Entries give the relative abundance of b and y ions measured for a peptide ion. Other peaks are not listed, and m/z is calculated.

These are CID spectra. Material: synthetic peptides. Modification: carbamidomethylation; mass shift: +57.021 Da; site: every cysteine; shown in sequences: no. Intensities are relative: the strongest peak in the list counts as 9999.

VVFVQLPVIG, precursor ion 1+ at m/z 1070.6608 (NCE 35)
385.2445 = 100 (y4)
445.2809 = 100 (b4)
498.3286 = 300 (y5)
573.3395 = 200 (b5)
626.3872 = 200 (y6)
686.4236 = 5800 (b6)
783.4763 = 300 (b7)
872.5240 = 200 (y8)
882.5447 = 2400 (b8)
995.6288 = 9999 (b9)

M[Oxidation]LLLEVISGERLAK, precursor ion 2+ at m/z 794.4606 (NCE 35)
261.1267 = 1400 (b2)
331.2340 = 600 (y3)
374.2108 = 2700 (b3)
437.2613 = 300 (y8++)
486.7955 = 200 (y9++)
487.2949 = 3798 (b4)
551.3168 = 700 (y10++)
607.8588 = 800 (y11++)
616.3375 = 2500 (b5)
629.3472 = 2700 (b11++)
664.4008 = 4899 (y12++)
673.3992 = 6401 (y6)
685.8892 = 1400 (b12++)
715.4059 = 3501 (b6)
720.9429 = 1400 (y13++)
721.4078 = 1700 (b13++)
760.4312 = 9101 (y7)
828.4899 = 1300 (b7)
873.5153 = 9999 (y8)
915.5220 = 800 (b8)
972.5435 = 8798 (b9)
1101.5861 = 7797 (b10)
1214.7103 = 2700 (y11)
1257.6871 = 900 (b11)
1327.7944 = 2500 (y12)
1370.7712 = 1300 (b12)
1440.8784 = 300 (y13)
1441.8083 = 2400 (b13)

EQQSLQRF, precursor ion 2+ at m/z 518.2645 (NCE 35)
166.0863 = 1400 (y1)
258.1085 = 700 (b2)
322.1874 = 9101 (y2)
386.1670 = 200 (b3)
389.7140 = 1800 (y6++)
435.7250 = 2700 (b7++)
450.2459 = 9999 (y3)
453.7432 = 400 (y7++)
473.1991 = 300 (b4)
563.3300 = 3200 (y4)
586.2831 = 400 (b5)
650.3621 = 4899 (y5)
714.3417 = 400 (b6)
778.4206 = 1999 (y6)
870.4428 = 400 (b7)

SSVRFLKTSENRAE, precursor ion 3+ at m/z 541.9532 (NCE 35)
175.0713 = 200 (b2)
219.0975 = 200 (y2)
245.1244 = 500 (y4++)
289.1583 = 200 (b5++)
345.7003 = 400 (b6++)
353.1617 = 600 (y6++)
375.1987 = 500 (y3)
403.6856 = 1500 (y7++)
409.7478 = 2099 (b7++)
430.2408 = 1000 (b4)
460.2716 = 6201 (b8++)
467.7331 = 1700 (y8++)
489.2416 = 4899 (y4)
503.7876 = 800 (b9++)
524.2751 = 5000 (y9++)
568.3090 = 600 (b10++)
577.3093 = 1100 (b5)
597.8093 = 400 (y10++)
618.2842 = 3601 (y5)
625.3304 = 500 (b11++)
675.8599 = 1200 (y11++)
690.3933 = 8398 (b6)
703.3810 = 600 (b12++)
705.3162 = 9999 (y6)
725.3940 = 1899 (y12++)
738.8995 = 7900 (b13++)
768.9101 = 800 (y13++)
806.3639 = 7299 (y7)
818.4883 = 9101 (b7)
919.5359 = 200 (b8)
934.4589 = 400 (y8)

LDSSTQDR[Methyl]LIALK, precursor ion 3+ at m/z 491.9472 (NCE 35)
229.1183 = 1200 (b2)
316.1503 = 100 (b3)
421.7766 = 100 (y7++)
485.8058 = 2500 (y8++)
536.3297 = 900 (y9++)
579.8457 = 700 (y10++)
623.3617 = 9999 (y11++)
664.3644 = 100 (b12++)
680.8752 = 2900 (y12++)

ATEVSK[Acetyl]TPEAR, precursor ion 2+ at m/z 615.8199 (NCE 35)
175.1190 = 100 (y1)
246.1561 = 500 (y2)
302.1347 = 1200 (b3)
329.6740 = 300 (b6++)
375.1987 = 300 (y3)
401.2031 = 1800 (b4)
415.7220 = 300 (y7++)
428.7242 = 100 (b8++)
465.2562 = 500 (y8++)
472.2514 = 9999 (y4)
488.2351 = 1000 (b5)
493.2455 = 100 (b9++)
528.7640 = 100 (b10++)
529.7775 = 2099 (y9++)
573.2991 = 8798 (y5)
580.3013 = 400 (y10++)
658.3406 = 2600 (b6)
743.4046 = 3100 (y6)
759.3883 = 3401 (b7)
830.4366 = 8798 (y7)
929.5051 = 2600 (y8)
985.4836 = 300 (b9)
1056.5208 = 500 (b10)
1058.5476 = 500 (y9)

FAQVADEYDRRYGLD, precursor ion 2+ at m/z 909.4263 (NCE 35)
347.1714 = 1200 (b3)
446.2398 = 600 (b4)
447.7250 = 200 (y7++)
467.2137 = 200 (y4)
517.2769 = 700 (b5)
529.2567 = 700 (y8++)
593.7780 = 7900 (y9++)
623.3148 = 1700 (y5)
632.3038 = 1000 (b6)
651.2914 = 800 (y10++)
676.3231 = 1800 (b11++)
686.8101 = 500 (y11++)
736.3442 = 1000 (y12++)
757.8548 = 300 (b12++)
761.3464 = 3300 (b7)
779.4158 = 9999 (y6)
786.3655 = 2199 (b13++)
800.3735 = 700 (y13++)
835.8921 = 700 (y14++)
842.9075 = 5000 (b14++)
894.4428 = 300 (y7)
924.4098 = 1100 (b8)
1039.4368 = 2800 (b9)
1057.5061 = 700 (y8)
1186.5487 = 2600 (y9)
1195.5378 = 900 (b10)
1301.5757 = 100 (y10)
1372.6128 = 100 (y11)

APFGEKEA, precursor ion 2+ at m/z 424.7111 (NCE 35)
169.0972 = 1000 (b2)
219.0975 = 100 (y2)
315.6659 = 200 (b6++)
316.1656 = 800 (b3)
340.6661 = 3300 (y6++)
347.1925 = 400 (y3)
373.1870 = 200 (b4)
380.1872 = 1300 (b7++)
389.1925 = 9999 (y7++)
476.2351 = 400 (y4)
502.2296 = 300 (b5)
533.2566 = 2300 (y5)
630.3246 = 400 (b6)
680.3250 = 3701 (y6)
759.3672 = 300 (b7)
777.3777 = 200 (y7)

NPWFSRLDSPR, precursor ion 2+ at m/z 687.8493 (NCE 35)
212.1030 = 100 (b2)
272.1717 = 300 (y2)
294.1610 = 200 (y5++)
359.2037 = 5698 (y3)
398.1823 = 400 (b3)
474.2307 = 300 (y4)
489.2618 = 200 (y8++)
545.2507 = 200 (b4)
582.3015 = 900 (y9++)
587.3148 = 600 (y5)
600.7935 = 100 (b10++)
630.8278 = 800 (y10++)
632.2827 = 400 (b5)
788.3839 = 400 (b6)
830.4479 = 200 (y7)
901.4679 = 200 (b7)
977.5163 = 200 (y8)
1016.4948 = 9999 (b8)
1103.5269 = 400 (b9)
1200.5796 = 200 (b10)

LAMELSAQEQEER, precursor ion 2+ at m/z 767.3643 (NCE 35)
304.1616 = 800 (y2)
316.1689 = 200 (b3)
409.6856 = 400 (y6++)
433.2041 = 1400 (y3)
445.2115 = 1600 (b4)
545.2622 = 300 (y9++)
558.2956 = 1999 (b5)
561.2627 = 1899 (y4)
609.7835 = 400 (y10++)
645.3276 = 1600 (b6)
675.3037 = 3501 (y11++)
690.3053 = 3200 (y5)
710.8223 = 400 (y12++)
716.3647 = 1500 (b7)
818.3639 = 4899 (y6)
844.4233 = 1600 (b8)
889.4010 = 5600 (y7)
973.4659 = 1300 (b9)
976.4330 = 9999 (y8)
1089.5171 = 3401 (y9)
1101.5245 = 1400 (b10)
1218.5597 = 1100 (y10)
1230.5671 = 1000 (b11)
1349.6002 = 300 (y11)
1359.6096 = 800 (b12)

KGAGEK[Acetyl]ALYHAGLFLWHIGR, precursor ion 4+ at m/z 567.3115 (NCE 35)
175.1190 = 300 (y1)
186.1237 = 200 (b2)
222.1161 = 200 (b5++)
223.4591 = 200 (y5+++)
232.1404 = 1300 (y2)
241.6453 = 2600 (y4++)
257.1608 = 100 (b3)
261.1538 = 300 (y6+++)
307.1689 = 400 (b6++)
310.1766 = 200 (y7+++)
314.1823 = 200 (b4)
320.8431 = 200 (b9+++)
334.6850 = 1800 (y5++)
342.6874 = 400 (b7++)
345.2245 = 4699 (y3)
366.5294 = 100 (b10+++)
366.8784 = 200 (y9+++)
390.2085 = 200 (b11+++)
391.2270 = 700 (y6++)
399.2294 = 300 (b8++)
409.2156 = 200 (b12+++)
436.2438 = 3601 (y11+++)
443.2249 = 500 (b5)
464.7612 = 1000 (y7++)
480.7611 = 500 (b9++)
482.2834 = 9599 (y4)
490.5982 = 1400 (y12+++)
495.9331 = 500 (b14+++)
521.3033 = 900 (y8++)
528.2929 = 800 (y13+++)
533.6278 = 500 (b15+++)
549.2905 = 7997 (b10++)
551.9719 = 1100 (y14+++)
584.8091 = 3200 (b11++)
595.6543 = 600 (b16+++)
608.6738 = 1400 (y15+++)
613.3304 = 1500 (b6)
641.3406 = 1400 (b17+++)
651.6880 = 700 (y16+++)
653.8620 = 5200 (y11++)
668.3627 = 5097 (y5)
669.8619 = 3701 (b13++)
670.6951 = 2900 (y17+++)
679.0353 = 1300 (b18+++)
684.3675 = 1600 (b7)
694.3741 = 2300 (y18+++)
698.0424 = 500 (b19+++)
713.3813 = 9999 (y19+++)
735.3937 = 4099 (y12++)
743.3961 = 7099 (b14++)
781.4468 = 1400 (y6)
791.9357 = 1899 (y13++)
797.4516 = 1700 (b8)
799.9381 = 9901 (b15++)
827.4543 = 2300 (y14++)
892.9778 = 3601 (b16++)
912.5070 = 1300 (y15++)
928.5152 = 700 (y7)
960.5149 = 1600 (b9)
961.5072 = 900 (b17++)
977.0283 = 200 (y16++)
1005.5391 = 1000 (y17++)
1041.5992 = 100 (y8)
1097.5739 = 100 (b10)
1098.6207 = 700 (y9)
1169.6578 = 300 (y10)

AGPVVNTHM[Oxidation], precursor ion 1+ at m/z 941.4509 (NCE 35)
303.1122 = 900 (y2)
325.1870 = 100 (b4)
404.1598 = 1100 (y3)
424.2554 = 500 (b5)
518.2028 = 2300 (y4)
538.2984 = 300 (b6)
617.2712 = 1999 (y5)
639.3461 = 700 (b7)
776.4050 = 9999 (b8)
813.3923 = 1800 (y7)
870.4138 = 400 (y8)